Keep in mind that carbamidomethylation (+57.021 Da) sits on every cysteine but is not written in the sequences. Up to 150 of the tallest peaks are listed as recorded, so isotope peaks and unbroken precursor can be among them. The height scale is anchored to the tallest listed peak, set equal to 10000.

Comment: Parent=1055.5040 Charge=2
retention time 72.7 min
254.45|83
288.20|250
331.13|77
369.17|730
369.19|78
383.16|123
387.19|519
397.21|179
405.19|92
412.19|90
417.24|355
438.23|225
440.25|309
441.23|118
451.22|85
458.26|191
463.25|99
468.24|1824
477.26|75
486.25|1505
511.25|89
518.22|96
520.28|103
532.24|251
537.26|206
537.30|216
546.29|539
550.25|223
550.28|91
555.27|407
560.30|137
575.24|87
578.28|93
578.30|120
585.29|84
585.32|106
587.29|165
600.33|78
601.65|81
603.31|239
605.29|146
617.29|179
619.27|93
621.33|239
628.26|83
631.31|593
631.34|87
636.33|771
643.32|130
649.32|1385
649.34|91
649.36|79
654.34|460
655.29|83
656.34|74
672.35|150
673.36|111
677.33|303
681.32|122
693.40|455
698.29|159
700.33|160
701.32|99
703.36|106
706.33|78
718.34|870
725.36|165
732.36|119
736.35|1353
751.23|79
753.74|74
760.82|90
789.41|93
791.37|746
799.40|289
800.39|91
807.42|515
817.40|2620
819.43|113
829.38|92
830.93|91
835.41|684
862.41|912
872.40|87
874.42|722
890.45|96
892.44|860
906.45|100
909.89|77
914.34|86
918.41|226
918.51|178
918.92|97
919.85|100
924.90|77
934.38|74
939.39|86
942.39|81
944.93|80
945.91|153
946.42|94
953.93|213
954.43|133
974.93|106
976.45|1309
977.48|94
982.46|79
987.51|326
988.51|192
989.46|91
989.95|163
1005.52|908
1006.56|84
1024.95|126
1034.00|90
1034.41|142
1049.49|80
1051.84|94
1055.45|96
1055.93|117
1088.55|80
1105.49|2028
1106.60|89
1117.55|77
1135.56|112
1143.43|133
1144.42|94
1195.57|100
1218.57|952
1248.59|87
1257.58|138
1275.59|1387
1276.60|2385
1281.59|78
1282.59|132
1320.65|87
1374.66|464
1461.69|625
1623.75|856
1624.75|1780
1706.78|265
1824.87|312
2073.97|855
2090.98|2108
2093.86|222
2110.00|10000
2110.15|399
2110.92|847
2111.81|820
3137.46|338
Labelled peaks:
288.20 → y(2)
417.24 → y(3)
546.29 → y(4)
677.33 → y(5)
791.37 → y(6)
862.41 → y(7)
976.45 → y(8)
1105.49 → y(9)
1218.57 → y(10)
1275.59 → y(11)
1374.66 → y(12)
1461.69 → y(13)
1624.75 → y(14)
1824.87 → y(16)
387.19 → b(4)
486.25 → b(5)
649.32 → b(6)
736.35 → b(7)
835.41 → b(8)
892.44 → b(9)
1005.52 → b(10)
1248.59 → b(12)
1257.58 → y(11)-H2O
369.17 → b(4)-H2O
468.24 → b(5)-H2O
631.31 → b(6)-H2O
718.34 → b(7)-H2O
817.40 → b(8)-H2O
874.42 → b(9)-H2O
987.51 → b(10)-H2O
458.26 → a(5)
807.42 → a(8)
2110.00 → parent
463.25 → internal VTVY
988.51 → b(10)-H2O 13C
Possible peptides:
1. ADVTVYSVGIENANMEELR (99%)
Modified residues: none | Theoretical neutral mass: 2109.0048 Da | Matched intensity: 62% | Bond coverage: 15 of 18 | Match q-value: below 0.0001

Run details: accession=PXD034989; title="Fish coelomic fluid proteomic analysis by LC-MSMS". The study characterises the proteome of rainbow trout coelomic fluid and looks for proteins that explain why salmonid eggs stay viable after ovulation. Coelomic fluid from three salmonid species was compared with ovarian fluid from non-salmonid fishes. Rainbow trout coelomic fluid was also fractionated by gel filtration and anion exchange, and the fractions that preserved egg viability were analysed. The protease here was trypsin. Instrument used: timsTOF Pro.